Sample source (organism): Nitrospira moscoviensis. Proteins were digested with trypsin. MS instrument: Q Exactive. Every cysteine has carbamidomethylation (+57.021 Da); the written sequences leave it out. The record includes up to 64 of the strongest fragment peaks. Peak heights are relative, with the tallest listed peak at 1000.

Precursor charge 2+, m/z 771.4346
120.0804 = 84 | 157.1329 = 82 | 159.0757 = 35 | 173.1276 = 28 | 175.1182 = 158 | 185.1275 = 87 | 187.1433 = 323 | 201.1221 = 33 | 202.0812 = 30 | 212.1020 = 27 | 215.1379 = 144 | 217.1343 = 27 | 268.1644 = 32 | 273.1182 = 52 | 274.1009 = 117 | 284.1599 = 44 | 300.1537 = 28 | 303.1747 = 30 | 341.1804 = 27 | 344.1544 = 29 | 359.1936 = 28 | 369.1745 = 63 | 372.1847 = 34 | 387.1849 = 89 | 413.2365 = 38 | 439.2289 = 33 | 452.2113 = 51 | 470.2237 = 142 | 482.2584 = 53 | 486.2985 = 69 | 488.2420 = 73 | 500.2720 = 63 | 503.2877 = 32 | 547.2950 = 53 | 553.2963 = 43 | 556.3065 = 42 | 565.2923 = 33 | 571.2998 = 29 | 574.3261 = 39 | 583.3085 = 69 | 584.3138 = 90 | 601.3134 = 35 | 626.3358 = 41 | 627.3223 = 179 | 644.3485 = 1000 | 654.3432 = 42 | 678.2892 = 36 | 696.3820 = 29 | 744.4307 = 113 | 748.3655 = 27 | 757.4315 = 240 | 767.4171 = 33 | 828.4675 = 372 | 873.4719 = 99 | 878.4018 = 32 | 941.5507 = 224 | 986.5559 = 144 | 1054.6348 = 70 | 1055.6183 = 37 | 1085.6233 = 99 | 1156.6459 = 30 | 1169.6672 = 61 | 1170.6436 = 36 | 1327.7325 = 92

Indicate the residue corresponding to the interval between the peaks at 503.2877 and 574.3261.
For a gap of 71.0384, the match is alanine (A), with residue mass 71.0371.

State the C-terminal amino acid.
Arginine (R).

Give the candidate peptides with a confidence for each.
* AINSAVIEGLASLAGR - firm, 99%

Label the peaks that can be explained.
  157.1329 a2
  175.1182 y1
  185.1275 b2
  303.1747 y3
  369.1745 b4-17
  439.2289 b5-18
  503.2877 y5
  556.3065 b6
  574.3261 y6
  744.4307 y8
  873.4719 y9
  986.5559 y10
  1085.6233 y11
Likely interfering peptide: TLSADLLALPPFQR/2 at m/z 771.44, with b2 215.1379, y4 547.2950, b6 601.3134, y5 644.3485, y6 757.4315, y7 828.4675, y8 941.5507, y9 1054.6348, y12 1327.7325